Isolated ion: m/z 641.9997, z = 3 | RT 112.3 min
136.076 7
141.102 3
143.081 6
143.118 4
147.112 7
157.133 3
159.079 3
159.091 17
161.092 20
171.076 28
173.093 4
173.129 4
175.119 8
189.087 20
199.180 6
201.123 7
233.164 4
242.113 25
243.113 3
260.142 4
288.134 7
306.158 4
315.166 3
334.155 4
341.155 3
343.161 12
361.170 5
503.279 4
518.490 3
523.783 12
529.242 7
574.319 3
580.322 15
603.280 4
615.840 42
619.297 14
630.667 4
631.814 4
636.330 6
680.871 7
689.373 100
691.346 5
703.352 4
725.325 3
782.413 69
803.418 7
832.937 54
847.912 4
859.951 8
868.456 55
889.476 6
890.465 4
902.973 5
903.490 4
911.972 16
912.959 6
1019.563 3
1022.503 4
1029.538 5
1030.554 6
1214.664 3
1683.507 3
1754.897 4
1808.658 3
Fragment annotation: 175.119 [y1 +R] | 619.297 [y5] | 803.418 [y7 +IA] | 523.783 [y9^2 +SR] | 580.322 [y10^2 +L] | 615.840 [y11^2 +A] | 689.373 [y12^2 +F] | 782.413 [y13^2 +W] | 832.937 [y14^2 +T] | 868.456 [y15^2 +A] | 911.972 [y16^2 +S] | 189.087 [b2 +TS] | 361.170 [b4 +AT] | 859.951 [y15-17^2] | 902.973 [y16-18^2] | 171.076 [b2-18] | 242.113 [b3-18] | 343.161 [b4-18] | 529.242 [b5-18] | 161.092 [a2] | 636.330 [precursor-17^3] | 173.093 [internal AT] | 173.129 [internal LS-28] | 201.123 [internal LS] | 288.134 [internal TW] | 306.158 [internal WF-28] | 334.155 [internal WF] | 159.091 [immonium W]
Likeliest peptide: TSATWFALSRIAGLC[Carbamidomethyl]NR (prob. 0.99)
Monoisotopic mass: 1922.9785 Da; Precursor mass error: -0.6 ppm; Explained intensity: 79%; Bond coverage: 11 of 16; From protein: Sodium/potassium-transporting ATPase subunit alpha-1 (Atp1a1, Q8VDN2); Position in protein: 414-430; Protein's organism: Mus musculus

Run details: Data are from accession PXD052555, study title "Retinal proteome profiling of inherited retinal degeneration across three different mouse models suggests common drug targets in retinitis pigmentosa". The biological material was derived from Mus musculus. Retinal proteomes of inherited retinal degeneration mouse models were compared with age- and sex-matched wild-type mice to find shared disease pathways and possible drug targets in retinitis pigmentosa. This set holds the rd10 cohort reared in darkness to postnatal day 28, then moved to cyclic light and sampled at postnatal day 38, with 6 rd10 and 6 wild-type retinas analysed by data-dependent acquisition. The digestion used trypsin. Note that the data were acquired on Q Exactive with HCD fragmentation.